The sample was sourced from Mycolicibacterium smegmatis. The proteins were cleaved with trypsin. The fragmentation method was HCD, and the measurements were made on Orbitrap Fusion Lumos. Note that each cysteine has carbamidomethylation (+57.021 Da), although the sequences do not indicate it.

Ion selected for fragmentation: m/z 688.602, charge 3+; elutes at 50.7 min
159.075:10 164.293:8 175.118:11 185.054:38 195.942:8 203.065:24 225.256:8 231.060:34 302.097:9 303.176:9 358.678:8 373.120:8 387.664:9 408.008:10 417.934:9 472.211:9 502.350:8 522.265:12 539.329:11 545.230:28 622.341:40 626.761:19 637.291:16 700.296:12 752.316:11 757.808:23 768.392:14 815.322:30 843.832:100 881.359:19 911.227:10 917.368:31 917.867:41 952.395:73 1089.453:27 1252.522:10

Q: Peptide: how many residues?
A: It contains 17 residues.

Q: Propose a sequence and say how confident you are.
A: DDFGDDFYHAEDDAFER, probability 99%

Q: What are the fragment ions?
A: 843.832: y14²⁺, 952.395: y8, 917.867: y15²⁺ 13C, 231.060: b2, 917.368: y15²⁺, 815.322: y13²⁺, 545.230: y9²⁺, 1089.453: y9, 203.065: a2, 757.808: y12²⁺, 626.761: y10²⁺, 881.359: y7, 637.291: y5, 522.265: y4, 700.296: y11²⁺, 752.316: y6, 175.118: y1, 1252.522: y10, 302.097: internal DDA